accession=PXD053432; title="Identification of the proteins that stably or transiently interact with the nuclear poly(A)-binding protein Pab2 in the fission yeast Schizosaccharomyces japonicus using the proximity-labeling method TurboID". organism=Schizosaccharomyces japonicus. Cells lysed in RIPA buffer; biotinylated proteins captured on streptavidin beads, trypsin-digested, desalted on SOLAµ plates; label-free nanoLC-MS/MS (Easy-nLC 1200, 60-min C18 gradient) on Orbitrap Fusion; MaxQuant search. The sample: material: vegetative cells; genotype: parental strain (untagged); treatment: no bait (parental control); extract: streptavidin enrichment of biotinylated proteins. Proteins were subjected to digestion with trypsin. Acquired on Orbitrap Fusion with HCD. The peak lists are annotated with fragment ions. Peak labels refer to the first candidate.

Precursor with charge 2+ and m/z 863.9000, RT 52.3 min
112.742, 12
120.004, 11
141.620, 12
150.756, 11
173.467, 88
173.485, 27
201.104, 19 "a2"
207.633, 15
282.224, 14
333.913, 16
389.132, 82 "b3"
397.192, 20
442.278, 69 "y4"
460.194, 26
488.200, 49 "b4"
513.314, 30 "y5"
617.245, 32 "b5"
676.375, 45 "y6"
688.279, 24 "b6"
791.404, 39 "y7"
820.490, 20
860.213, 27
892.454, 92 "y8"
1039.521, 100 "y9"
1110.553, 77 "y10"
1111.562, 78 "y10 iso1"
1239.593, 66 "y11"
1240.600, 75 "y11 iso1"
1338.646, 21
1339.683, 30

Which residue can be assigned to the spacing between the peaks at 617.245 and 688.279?
The spacing comes out at 71.034. That corresponds to alanine (A), residue mass 71.037.

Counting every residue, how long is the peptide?
Peptide length = 15 residues.

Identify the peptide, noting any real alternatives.
1) PMC[Carbamidomethyl]VEAFTDYAPLGR: 99%

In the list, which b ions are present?
b3, b4, b5 and b6.